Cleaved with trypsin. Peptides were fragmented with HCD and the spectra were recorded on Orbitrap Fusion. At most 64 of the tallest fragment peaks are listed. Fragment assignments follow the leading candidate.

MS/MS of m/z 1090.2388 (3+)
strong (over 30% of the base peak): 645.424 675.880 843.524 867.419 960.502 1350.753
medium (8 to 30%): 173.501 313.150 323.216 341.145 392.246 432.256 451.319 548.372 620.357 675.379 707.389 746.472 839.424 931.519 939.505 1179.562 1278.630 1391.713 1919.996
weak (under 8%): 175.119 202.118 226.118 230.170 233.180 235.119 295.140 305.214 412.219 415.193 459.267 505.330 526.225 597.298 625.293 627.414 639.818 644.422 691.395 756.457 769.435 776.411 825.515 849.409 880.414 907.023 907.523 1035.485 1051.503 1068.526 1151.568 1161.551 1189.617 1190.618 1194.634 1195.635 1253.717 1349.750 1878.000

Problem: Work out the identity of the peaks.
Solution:
- 451.319: y1
- 548.372: y2
- 645.424: y3
- 323.216: y3(2+)
- 746.472: y4
- 843.524: y5
- 1253.717: y9
- 769.435: y12(2+)
- 1878.000: y15
- 939.505: y15(2+)
- 392.246: b1
- 505.330: b2
- 620.357: b3
- 707.389: b4
- 867.419: b5
- 1051.503: b7
- 1179.562: b8
- 1278.630: b9
- 1391.713: b10
- 627.414: y3-18
- 825.515: y5-18
- 849.409: b5-18
- 1161.551: b8-18
- 839.424: a5
- 1151.568: a8
- 226.118: int(PQ)
- 235.119: int(HP)
- 295.140: int(PSQ-18)
- 313.150: int(PSQ)
- 341.145: int(PQD)
- 412.219: int(PSQV)
- 526.225: int(PQDGQ)
- 625.293: int(PQDGQV)
- 305.214: whole tag

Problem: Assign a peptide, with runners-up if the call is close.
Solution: [TMTpro]-SLDSC[Carbamidomethyl]PSQVLPQDGQVTATHPTPPK[TMTpro]
Match confidence: confident

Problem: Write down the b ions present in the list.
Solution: b1, b2, b3, b4, b5, b7, b8, b9 and b10.

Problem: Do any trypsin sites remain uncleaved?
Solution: The peptide contains none.

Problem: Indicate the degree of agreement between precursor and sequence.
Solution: The calculated m/z is 1090.2424, so the error is -3.3 ppm.

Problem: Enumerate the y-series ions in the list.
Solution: y1, y2, y3, y4, y5, y9, y12 and y15.